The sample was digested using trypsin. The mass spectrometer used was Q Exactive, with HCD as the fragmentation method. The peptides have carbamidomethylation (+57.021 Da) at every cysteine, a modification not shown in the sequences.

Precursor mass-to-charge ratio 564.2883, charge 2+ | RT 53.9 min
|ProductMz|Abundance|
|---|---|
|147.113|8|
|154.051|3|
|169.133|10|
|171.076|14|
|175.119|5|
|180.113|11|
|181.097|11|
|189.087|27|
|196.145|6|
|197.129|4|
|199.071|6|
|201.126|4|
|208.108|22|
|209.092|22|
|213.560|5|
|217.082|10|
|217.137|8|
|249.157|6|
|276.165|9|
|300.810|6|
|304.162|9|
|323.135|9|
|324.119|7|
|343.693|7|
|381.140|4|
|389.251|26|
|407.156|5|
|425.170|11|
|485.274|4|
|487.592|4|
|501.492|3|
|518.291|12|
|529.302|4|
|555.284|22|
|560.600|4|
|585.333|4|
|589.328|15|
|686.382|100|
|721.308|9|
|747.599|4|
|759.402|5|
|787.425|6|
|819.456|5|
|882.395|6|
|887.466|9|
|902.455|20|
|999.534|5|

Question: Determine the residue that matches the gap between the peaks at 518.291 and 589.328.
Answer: A residue mass of 71.037, that of alanine (A), matches the observed gap of 71.037.

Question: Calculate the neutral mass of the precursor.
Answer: The m/z less the proton mass (1.00728), all multiplied by 2, is 1126.562 Da.

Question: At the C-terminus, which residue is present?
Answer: Threonine, T.

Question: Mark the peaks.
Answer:
- 276.165: y_2 +RT
- 389.251: y_3 +L
- 518.291: y_4 +E
- 589.328: y_5 +A
- 686.382: y_6 +P
- 343.693: y_6^2+
- 787.425: y_7 +T
- 902.455: y_8 +D
- 208.108: b_2-H2O
- 209.092: b_2-NH3
- 323.135: b_3-H2O
- 324.119: b_3-NH3
- 721.308: b_7-H2O
- 555.284: precursor-H2O^2+
- 189.087: int(DT-CO)
- 199.071: int(DT-H2O)
- 217.082: int(DT)

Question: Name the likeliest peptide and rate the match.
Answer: QPDTPAELRT (almost certain)

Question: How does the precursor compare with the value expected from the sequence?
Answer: The calculated m/z is 564.2882, so the error is +0.2 ppm.

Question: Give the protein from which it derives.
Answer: Maleylacetoacetate isomerase (Gstz1, P57113), residues 207 to 216.

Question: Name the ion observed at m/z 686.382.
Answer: m/z 686.382 corresponds to y_6, i.e. the last 6 residues (PAELRT), charge 1+.